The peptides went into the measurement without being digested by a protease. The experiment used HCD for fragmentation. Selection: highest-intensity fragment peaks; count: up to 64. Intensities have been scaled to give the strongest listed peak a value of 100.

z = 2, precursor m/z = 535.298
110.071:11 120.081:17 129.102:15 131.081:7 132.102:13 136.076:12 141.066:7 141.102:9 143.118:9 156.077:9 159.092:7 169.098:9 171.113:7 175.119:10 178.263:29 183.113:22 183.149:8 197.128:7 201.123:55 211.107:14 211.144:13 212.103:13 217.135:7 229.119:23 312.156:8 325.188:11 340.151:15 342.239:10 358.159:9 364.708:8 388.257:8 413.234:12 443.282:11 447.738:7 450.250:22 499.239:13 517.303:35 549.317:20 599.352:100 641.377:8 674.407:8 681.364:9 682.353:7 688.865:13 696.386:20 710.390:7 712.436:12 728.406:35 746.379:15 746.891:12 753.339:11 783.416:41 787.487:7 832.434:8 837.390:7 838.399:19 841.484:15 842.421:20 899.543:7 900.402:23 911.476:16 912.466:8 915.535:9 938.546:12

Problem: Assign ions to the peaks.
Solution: 388.257 [y3+]; 599.352 [y5+]; 712.436 [y6+]; 841.484 [y7+]; 229.119 [b2+]; 358.159 [b3+]; 682.353 [b6+]; 129.102 [y1-H2O+]; 211.107 [b2-H2O+]; 340.151 [b3-H2O+]; 201.123 [a2+]; 325.188 [int IPN]

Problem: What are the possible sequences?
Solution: EVEIPNIQK, confident

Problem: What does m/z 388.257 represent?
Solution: The m/z 388.257 peak is y3+, meaning the last 3 residues (IQK), charge 1+.

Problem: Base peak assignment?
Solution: Identity of m/z 599.352: y5+ - the last 5 residues (PNIQK), charge 1+.

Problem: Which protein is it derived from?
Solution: Rho GTPase-activating protein 17 (ARHGAP17, Q68EM7), residues 128 to 136 (shared; other genes: 1).